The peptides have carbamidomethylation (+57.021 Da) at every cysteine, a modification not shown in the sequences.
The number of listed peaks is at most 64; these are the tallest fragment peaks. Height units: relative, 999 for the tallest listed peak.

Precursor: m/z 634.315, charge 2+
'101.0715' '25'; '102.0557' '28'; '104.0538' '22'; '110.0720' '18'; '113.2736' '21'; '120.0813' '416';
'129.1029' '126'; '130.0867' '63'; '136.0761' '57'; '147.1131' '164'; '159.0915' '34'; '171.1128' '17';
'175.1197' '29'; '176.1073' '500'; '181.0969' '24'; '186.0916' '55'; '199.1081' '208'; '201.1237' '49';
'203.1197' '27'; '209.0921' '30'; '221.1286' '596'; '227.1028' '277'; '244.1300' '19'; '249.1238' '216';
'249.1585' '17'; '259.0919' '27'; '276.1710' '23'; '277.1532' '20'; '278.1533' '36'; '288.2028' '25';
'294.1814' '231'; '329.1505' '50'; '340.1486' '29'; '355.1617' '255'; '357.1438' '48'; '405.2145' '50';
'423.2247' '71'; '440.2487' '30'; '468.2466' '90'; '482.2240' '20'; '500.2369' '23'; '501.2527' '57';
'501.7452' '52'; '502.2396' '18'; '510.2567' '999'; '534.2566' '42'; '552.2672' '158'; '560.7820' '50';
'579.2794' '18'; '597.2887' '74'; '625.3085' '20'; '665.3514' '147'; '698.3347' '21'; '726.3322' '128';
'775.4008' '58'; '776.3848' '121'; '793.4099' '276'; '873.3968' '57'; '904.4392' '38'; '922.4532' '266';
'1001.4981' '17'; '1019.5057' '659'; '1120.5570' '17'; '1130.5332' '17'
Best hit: FTPEQIEEFK, confident, 99%
Modified residues: none; Share of listed intensity explained: 83%; Bonds covered: 9 of 9; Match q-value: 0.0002; Protein: Myosin light chain 3 (MYL3, P08590); Taxon: Homo sapiens; Observed mass: 1266.615 Da; Cleavage: one end was not made by the enzyme
Matched peaks:
'101.0715' '25' "Q immonium"; '102.0557' '28' "E immonium"; '104.0538' '22' "?"; '110.0720' '18' "?"; '113.2736' '21' "?"; '120.0813' '416' "F immonium";
'129.1029' '126' "y1-H2O"; '130.0867' '63' "y1-NH3"; '136.0761' '57' "?"; '147.1131' '164' "y1"; '159.0915' '34' "?"; '171.1128' '17' "int. TP-CO";
'175.1197' '29' "?"; '176.1073' '500' "?"; '181.0969' '24' "int. TP-H2O"; '186.0916' '55' "?"; '199.1081' '208' "int. TP"; '201.1237' '49' "?";
'203.1197' '27' "?"; '209.0921' '30' "int. PE-H2O"; '221.1286' '596' "a2"; '227.1028' '277' "int. PE"; '244.1300' '19' "?"; '249.1238' '216' "b2";
'249.1585' '17' "?"; '259.0919' '27' "int. EE"; '276.1710' '23' "y2-H2O"; '277.1532' '20' "y2-NH3"; '278.1533' '36' "?"; '288.2028' '25' "?";
'294.1814' '231' "y2"; '329.1505' '50' "?"; '340.1486' '29' "?"; '355.1617' '255' "int. PEQ"; '357.1438' '48' "?"; '405.2145' '50' "y3-H2O";
'423.2247' '71' "y3"; '440.2487' '30' "?"; '468.2466' '90' "int. PEQI"; '482.2240' '20' "?"; '500.2369' '23' "int. EQIE"; '501.2527' '57' "y8-H2O 2+";
'501.7452' '52' "y8-NH3 2+"; '502.2396' '18' "?"; '510.2567' '999' "y8 2+"; '534.2566' '42' "y4-H2O"; '552.2672' '158' "y4"; '560.7820' '50' "y9 2+";
'579.2794' '18' "?"; '597.2887' '74' "int. PEQIE"; '625.3085' '20' "p-H2O 2+"; '665.3514' '147' "y5"; '698.3347' '21' "?"; '726.3322' '128' "int. PEQIEE";
'775.4008' '58' "y6-H2O"; '776.3848' '121' "y6-NH3"; '793.4099' '276' "y6"; '873.3968' '57' "?"; '904.4392' '38' "y7-H2O"; '922.4532' '266' "y7";
'1001.4981' '17' "y8-H2O"; '1019.5057' '659' "y8"; '1120.5570' '17' "y9"; '1130.5332' '17' "?"

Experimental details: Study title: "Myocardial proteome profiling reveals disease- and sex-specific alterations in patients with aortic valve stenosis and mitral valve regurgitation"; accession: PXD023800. Species sampled: Homo sapiens. Left ventricular myocardial biopsies from patients with aortic valve stenosis, mitral valve regurgitation and healthy donor hearts were profiled by label-free proteomics to find disease- and sex-specific protein changes. Individual samples were measured on an Orbitrap Fusion, and a pooled reference peptide mix from all groups was measured on a Q Exactive HF-X. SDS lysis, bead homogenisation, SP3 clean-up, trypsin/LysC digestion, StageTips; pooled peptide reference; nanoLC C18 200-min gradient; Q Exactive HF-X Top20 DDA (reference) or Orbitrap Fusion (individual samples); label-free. The proteins had been digested by trypsin. Fragment ions were generated by HCD.